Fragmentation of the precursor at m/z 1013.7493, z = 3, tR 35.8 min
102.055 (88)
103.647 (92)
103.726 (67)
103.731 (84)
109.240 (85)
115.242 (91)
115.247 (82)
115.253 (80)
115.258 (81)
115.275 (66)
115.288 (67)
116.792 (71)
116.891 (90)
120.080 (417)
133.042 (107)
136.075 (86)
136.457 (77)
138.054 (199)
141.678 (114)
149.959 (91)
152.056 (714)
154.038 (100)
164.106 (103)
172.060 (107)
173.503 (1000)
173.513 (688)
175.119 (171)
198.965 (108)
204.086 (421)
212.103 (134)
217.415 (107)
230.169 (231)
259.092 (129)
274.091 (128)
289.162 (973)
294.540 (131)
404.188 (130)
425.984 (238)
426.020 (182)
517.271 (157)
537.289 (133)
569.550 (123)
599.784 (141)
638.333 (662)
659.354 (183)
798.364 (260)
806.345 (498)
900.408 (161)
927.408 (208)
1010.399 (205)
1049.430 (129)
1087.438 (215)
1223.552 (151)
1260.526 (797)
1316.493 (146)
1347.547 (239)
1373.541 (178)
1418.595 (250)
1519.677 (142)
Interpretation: [TMT6plex]-GSYTC[Carbamidomethyl]EC[Carbamidomethyl]NDGFTASPNQDEC[Carbamidomethyl]LDNR (confidence 99%)
PTMs: a TMT 6/10/11-plex tag on the N-terminus, carbamidomethylation on C5, carbamidomethylation on C7 and carbamidomethylation on C20 | Theoretical neutral mass: 3038.2280 Da | Cleavages seen: 14 of 23 | Order taken from the database: G1-Y3, N8-T12, P15-N16, Q17-D18, E19-C20
Matched peaks: 175.119 (y(1)) | 289.162 (y(2)) | 404.188 (y(3)) | 517.271 (y(4)) | 806.345 (y(6)) | 1049.430 (y(8)) | 1260.526 (y(10)) | 1347.547 (y(11)) | 1418.595 (y(12)) | 537.289 (b(3)) | 638.333 (b(4)) | 798.364 (b(5)) | 927.408 (b(6)) | 1087.438 (b(7)) | 212.103 (internal PN) | 102.055 (immonium E) | 120.080 (immonium F) | 133.042 (immonium C(cam)) | 136.075 (immonium Y) | 230.169 (intact tag)

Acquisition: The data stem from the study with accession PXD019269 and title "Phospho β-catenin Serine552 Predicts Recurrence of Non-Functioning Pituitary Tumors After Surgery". Organism: Homo sapiens. Phosphoproteomic comparison of non-functioning pituitary neuroendocrine tumours grouped as non-invasive/non-recurrent, invasive and recurrent, aiming to find phosphorylation markers of recurrence after surgery. Tumour lysates were pooled per subgroup, TMT 4-plex labelled, combined, fractionated into 12 fractions and each fraction run in duplicate. Conditions of this sample: material: pituitary tumour tissue; clinical group: non-functioning pituitary tumour; extract: TiO2 phosphopeptide enrichment; tmt channels: non-invasive/non-recurrent (126), invasive (127, 129), recurrent (130); fraction: bRPLC fraction 5. Proteins were proteolysed with trypsin. The peptide ions were fragmented by HCD; the mass spectrometer was LTQ Orbitrap.